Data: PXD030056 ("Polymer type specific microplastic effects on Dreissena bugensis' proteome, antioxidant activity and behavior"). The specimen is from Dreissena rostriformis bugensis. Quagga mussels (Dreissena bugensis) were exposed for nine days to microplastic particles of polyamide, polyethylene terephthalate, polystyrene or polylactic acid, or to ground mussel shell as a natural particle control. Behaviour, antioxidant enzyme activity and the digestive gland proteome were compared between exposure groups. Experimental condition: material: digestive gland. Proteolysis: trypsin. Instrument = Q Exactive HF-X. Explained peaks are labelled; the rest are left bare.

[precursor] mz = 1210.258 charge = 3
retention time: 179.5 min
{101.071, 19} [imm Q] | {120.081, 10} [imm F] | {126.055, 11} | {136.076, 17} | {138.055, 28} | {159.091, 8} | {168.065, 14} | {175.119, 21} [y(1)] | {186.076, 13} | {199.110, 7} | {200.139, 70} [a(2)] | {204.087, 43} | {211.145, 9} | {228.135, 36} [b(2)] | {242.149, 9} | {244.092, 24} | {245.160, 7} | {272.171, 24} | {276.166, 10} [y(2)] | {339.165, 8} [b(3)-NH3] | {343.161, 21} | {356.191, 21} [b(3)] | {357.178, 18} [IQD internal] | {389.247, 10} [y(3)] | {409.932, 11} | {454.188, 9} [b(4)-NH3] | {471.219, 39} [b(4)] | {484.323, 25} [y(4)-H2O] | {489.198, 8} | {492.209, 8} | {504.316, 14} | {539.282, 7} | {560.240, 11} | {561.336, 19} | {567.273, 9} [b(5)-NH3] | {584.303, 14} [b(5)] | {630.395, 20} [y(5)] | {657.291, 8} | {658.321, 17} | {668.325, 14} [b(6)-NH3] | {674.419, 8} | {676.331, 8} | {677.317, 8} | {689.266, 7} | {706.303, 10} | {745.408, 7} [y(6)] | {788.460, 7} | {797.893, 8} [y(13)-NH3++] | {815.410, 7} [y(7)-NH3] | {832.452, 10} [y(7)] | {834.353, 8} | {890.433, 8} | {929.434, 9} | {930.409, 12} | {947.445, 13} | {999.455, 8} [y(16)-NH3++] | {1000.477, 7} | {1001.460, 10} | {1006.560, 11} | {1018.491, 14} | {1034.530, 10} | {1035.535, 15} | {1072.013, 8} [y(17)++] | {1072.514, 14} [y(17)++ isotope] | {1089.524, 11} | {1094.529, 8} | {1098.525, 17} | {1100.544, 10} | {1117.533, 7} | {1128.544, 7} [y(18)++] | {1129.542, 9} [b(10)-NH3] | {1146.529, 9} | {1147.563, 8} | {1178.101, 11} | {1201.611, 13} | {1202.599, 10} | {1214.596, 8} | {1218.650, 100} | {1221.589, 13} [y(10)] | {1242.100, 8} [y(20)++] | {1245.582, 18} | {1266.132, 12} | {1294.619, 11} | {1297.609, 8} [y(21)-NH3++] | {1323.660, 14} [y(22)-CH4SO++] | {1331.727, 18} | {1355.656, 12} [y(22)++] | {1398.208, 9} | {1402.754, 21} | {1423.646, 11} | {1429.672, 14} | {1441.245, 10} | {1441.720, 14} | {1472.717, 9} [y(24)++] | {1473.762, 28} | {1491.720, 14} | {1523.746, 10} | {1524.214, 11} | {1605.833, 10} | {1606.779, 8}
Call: NIQDLTSFVQNLLQQM[+15.9949]QDKFQNM[+15.9949]SDQIITR (99%)
Modifications: oxidation on M16 and oxidation on M23; Chemical formula: C154H250N44O53S2; Calculated mass: 3627.7661 Da; Backbone bonds with an ion: 16 of 29; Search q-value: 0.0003; Measured neutral mass: 3627.752 Da; Residues the ladder does not order: N1-I2, S7-F8, V9-Q10, N11-L12, Q14-F20, Q21-M23, Q26-I27
Likely also present: QDVYAEQLAGIPEFANLGPLFK (2+, m/z 1210.62): 244.092 (b(2)) | 343.161 (b(3)) | 504.316 (y(4)) | 561.336 (y(5)) | 674.419 (y(6)) | 706.303 (b(6)) | 788.460 (y(7)) | 947.445 (b(8))